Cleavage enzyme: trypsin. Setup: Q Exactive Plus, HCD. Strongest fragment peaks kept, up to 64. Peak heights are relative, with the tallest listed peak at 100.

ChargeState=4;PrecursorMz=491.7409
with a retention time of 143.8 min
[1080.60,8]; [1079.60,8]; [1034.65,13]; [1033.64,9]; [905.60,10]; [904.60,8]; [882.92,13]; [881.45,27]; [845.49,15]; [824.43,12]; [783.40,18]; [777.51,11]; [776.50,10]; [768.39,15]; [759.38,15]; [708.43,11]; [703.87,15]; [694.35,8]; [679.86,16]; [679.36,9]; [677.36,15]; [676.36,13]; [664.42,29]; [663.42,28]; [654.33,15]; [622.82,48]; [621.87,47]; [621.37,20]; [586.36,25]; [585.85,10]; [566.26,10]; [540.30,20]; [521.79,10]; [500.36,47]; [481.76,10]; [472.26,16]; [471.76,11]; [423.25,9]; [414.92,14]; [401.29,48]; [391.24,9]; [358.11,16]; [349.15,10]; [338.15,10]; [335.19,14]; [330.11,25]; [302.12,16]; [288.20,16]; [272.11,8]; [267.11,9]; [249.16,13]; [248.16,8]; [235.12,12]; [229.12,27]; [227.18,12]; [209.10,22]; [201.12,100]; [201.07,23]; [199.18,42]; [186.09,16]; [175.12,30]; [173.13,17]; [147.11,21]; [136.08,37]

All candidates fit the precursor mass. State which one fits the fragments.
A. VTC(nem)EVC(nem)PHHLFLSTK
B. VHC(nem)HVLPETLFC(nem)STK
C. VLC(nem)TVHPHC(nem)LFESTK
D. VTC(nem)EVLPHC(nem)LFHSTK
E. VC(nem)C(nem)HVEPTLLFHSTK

Best fit: A

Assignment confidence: secure
Explained peaks:
201.12 b2
147.11 y1
540.30 y9++
173.13 a2
845.49 y7
703.87 y11++
759.38 y12-H2O++
768.39 y12++
654.33 y10++
335.19 y3
708.43 y6
423.25 y7++
1080.60 y9 iso1
1079.60 y9
248.16 y2